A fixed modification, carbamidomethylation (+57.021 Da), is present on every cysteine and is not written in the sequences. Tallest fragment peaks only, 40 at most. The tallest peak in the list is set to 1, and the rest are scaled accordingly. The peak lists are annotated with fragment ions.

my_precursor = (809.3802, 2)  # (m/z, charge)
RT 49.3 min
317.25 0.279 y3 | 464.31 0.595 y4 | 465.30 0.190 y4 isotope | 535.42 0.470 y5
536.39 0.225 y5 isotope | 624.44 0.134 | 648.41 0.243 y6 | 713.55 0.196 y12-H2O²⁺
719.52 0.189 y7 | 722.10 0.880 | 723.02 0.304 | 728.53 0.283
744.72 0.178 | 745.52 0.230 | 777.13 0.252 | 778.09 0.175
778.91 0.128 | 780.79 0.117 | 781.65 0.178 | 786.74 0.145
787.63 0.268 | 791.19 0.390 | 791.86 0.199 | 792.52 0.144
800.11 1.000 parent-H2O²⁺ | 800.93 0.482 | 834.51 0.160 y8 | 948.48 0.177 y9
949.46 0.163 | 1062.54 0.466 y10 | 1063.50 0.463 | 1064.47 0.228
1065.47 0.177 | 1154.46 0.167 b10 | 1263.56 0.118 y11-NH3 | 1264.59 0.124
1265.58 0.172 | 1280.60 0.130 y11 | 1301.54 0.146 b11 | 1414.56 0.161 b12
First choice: SSYW(diox)NNDALAFLGK (highly likely, 90%)
PTMs: dioxidation on W4; Elemental formula: C73H104N18O24; Mass error: -0.8 ppm; Share of listed intensity explained: 46%; Bond coverage: 10 of 13; Measured neutral mass: 1616.746 Da

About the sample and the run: Data were collected with CID fragmentation on Orbitrap Fusion ETD. The fragment scans are low resolution (about ±0.5 m/z). Origin: chemical peptide synthesis.